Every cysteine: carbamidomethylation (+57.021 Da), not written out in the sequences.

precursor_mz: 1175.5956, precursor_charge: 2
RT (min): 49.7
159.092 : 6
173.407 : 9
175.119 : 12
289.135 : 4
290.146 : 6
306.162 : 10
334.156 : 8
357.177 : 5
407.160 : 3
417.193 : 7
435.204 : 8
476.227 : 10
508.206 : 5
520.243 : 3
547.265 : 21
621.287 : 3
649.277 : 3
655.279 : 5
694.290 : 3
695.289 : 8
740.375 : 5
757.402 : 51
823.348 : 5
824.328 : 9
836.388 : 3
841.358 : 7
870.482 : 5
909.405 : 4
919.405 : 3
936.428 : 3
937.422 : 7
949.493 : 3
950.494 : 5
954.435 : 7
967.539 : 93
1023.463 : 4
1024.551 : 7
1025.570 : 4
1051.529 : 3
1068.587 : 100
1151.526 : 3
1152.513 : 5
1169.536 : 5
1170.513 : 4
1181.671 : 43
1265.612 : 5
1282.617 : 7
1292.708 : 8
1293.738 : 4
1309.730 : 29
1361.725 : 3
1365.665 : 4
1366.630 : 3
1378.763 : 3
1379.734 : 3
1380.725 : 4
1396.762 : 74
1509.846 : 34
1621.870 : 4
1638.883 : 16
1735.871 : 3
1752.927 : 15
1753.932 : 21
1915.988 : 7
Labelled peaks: [(175.119, "y1 +R"), (290.146, "y2 +D"), (476.227, "y3 +W"), (547.265, "y4 +A"), (757.402, "y6 +PI"), (870.482, "y7 +L"), (967.539, "y8 +P"), (1068.587, "y9 +T"), (1181.671, "y10 +I"), (1309.730, "y11 +Q"), (1396.762, "y12 +S"), (1509.846, "y13 +L"), (1638.883, "y14 +E"), (1752.927, "y15 +N"), (1915.988, "y16 +Y"), (334.156, "b2 +WF"), (435.204, "b3 +T"), (841.358, "b6 +YNE"), (954.435, "b7 +L"), (1169.536, "b9 +SQ"), (1282.617, "b10 +I"), (740.375, "y6-NH3"), (1292.708, "y11-NH3"), (1378.763, "y12-H2O"), (1379.734, "y12-NH3"), (1621.870, "y14-NH3"), (949.493, "y16-H2O^2"), (417.193, "b3-H2O"), (695.289, "b5-NH3"), (823.348, "b6-H2O"), (824.328, "b6-NH3"), (936.428, "b7-H2O"), (1023.463, "b8-H2O"), (1151.526, "b9-H2O"), (1152.513, "b9-NH3"), (1366.630, "b11-NH3"), (306.162, "a2"), (357.177, "internal NEL"), (407.160, "internal YNE"), (508.206, "internal TYNE"), (520.243, "internal YNEL"), (159.092, "W immonium"), (1380.725, "y12-NH3 13C"), (1753.932, "y15 13C")]
Peptide candidates:
1. WFTYNELSQITPLPIAWDR: 99%
Formula: C112H160N26O30 | Error: -1.2 ppm | Share of listed intensity explained: 89% | Bond coverage: 16 of 18 | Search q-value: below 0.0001

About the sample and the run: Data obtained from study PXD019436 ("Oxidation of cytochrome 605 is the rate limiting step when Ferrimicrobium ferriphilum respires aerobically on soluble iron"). Taxon: Ferrimicrobium acidiphilum DSM 19497. Conditions of this sample: strain: DSM 19497; material: cells. Proteins were subjected to digestion with trypsin. Instrument = Orbitrap Fusion; fragmentation = HCD.